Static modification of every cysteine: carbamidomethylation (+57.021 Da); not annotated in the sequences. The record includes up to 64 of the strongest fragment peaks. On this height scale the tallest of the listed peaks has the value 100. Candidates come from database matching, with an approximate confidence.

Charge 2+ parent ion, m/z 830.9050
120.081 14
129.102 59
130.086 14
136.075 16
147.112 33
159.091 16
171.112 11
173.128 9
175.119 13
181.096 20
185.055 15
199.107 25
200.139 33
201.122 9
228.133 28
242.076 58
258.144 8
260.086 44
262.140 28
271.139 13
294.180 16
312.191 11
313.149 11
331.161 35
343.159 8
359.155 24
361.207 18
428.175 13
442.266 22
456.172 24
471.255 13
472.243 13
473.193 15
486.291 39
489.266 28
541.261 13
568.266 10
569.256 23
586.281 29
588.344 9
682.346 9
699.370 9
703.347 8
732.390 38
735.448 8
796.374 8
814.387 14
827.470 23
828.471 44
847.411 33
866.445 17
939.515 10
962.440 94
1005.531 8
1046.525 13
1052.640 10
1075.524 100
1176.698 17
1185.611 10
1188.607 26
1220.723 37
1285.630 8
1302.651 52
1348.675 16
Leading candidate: DSGVNLLDDGSVQVDK
Assignment confidence: 99%
Chemical formula: C68H113N19O29
Share of listed intensity explained: 64%
Bonds covered: 11 of 15
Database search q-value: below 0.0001
From protein: Rieske domain-containing protein (A0A7M7H9V1)
Protein positions: 378-393
Organism: Nasonia vitripennis
Residues whose order the peaks leave open: D1-G3, G10-V12
Annotation:
y10: 1075.524
y9: 962.440
y1-18: 129.102
b3-18: 242.076
y12: 1302.651
b3: 260.086
y7: 732.390
a4: 331.161
y8: 847.411
y1: 147.112
b6: 586.281
y4: 489.266
int(NL): 228.133
y2: 262.140
y11: 1188.607
b4: 359.155
b5-17: 456.172
b6-17: 569.256
y3: 361.207
b5: 473.193
b2-18: 185.055
y1-17: 130.086
b8: 814.387
int(GVN): 271.139
y4-17: 472.243
y4-18: 471.255
b6-18: 568.266
b7: 699.370
b7-17: 682.346
b8-18: 796.374
y12-17: 1285.630
int(QVD): 343.159
Another precursor seems to contribute: KAELPAPALSVVPLEK (2+, m/z 831.50): b2 200.139, b4 442.266, y4 486.291, b12 1176.698, y12 1220.723

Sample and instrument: Origin (species): Nasonia vitripennis. For digestion, trypsin was used. Instrument of acquisition: Q Exactive HF.